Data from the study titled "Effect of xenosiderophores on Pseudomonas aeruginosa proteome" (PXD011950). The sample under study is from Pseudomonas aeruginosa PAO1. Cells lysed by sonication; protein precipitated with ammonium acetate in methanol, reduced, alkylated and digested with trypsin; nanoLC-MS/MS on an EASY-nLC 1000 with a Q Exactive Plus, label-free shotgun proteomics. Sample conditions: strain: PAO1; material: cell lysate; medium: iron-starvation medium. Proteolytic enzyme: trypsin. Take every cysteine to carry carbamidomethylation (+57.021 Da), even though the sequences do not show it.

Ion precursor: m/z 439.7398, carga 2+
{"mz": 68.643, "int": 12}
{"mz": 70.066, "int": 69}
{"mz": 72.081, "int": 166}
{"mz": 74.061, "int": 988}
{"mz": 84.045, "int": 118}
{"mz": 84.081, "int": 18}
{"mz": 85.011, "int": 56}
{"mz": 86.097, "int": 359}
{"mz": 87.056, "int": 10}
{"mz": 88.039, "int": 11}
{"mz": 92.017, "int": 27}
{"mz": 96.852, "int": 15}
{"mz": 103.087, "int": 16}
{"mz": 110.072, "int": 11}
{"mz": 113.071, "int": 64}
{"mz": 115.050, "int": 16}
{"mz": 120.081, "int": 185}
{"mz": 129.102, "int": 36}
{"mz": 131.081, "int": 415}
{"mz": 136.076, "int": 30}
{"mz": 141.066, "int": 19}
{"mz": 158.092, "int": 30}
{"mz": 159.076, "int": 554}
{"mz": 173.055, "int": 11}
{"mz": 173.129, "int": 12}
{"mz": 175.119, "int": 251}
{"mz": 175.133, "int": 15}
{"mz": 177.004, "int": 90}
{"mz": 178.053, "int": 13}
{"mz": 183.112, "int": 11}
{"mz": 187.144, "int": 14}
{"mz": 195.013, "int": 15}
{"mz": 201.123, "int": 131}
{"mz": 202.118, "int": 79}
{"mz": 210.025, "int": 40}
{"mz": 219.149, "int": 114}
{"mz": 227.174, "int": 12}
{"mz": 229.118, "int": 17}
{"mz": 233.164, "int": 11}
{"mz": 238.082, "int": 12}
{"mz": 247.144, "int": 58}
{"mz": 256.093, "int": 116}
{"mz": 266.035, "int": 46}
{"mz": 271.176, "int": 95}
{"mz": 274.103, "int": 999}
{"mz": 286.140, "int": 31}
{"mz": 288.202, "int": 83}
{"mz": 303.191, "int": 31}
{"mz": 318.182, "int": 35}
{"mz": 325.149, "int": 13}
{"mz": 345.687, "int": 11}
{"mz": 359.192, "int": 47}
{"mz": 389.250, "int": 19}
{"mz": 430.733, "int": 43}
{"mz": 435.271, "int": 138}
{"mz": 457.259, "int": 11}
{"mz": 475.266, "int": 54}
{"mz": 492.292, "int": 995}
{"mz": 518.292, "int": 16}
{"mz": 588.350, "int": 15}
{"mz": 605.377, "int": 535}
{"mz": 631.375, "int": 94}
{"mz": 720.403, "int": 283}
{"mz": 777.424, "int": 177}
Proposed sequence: TGDLGFLR (confidence 99%)
PTMs: none
Theoretical neutral mass: 877.4658 Da
Share of listed intensity explained: 82%
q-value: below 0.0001
From protein: PvdL (pvdL, Q9I157)
Measured neutral mass: 877.465 Da
Order not shown by the fragments: none
Labelled peaks:
| m/z | ion |
|---|---|
| 274.103 | b(3) |
| 492.292 | y(4) |
| 74.061 | a(1) |
| 159.076 | b(2) |
| 605.377 | y(5) |
| 131.081 | a(2) |
| 86.097 | imm L/I |
| 720.403 | y(6) |
| 175.119 | y(1) |
| 120.081 | imm F |
| 777.424 | y(7) |
| 435.271 | y(3) |
| 201.123 | internal-DL-CO |
| 256.093 | b(3)-H2O |
| 271.176 | y(2)-NH3 |
| 288.202 | y(2) |
| 475.266 | y(4)-NH3 |
| 430.733 | prec-H2O^2 |
| 318.182 | internal-LGF |
| 303.191 | y(5)^2 |
| 286.140 | internal-GDL |
| 158.092 | y(1)-NH3 |
| 141.066 | b(2)-H2O |
| 229.118 | internal-DL |
| 588.350 | y(5)-NH3 |
| 88.039 | imm D |
| 173.055 | internal-GD |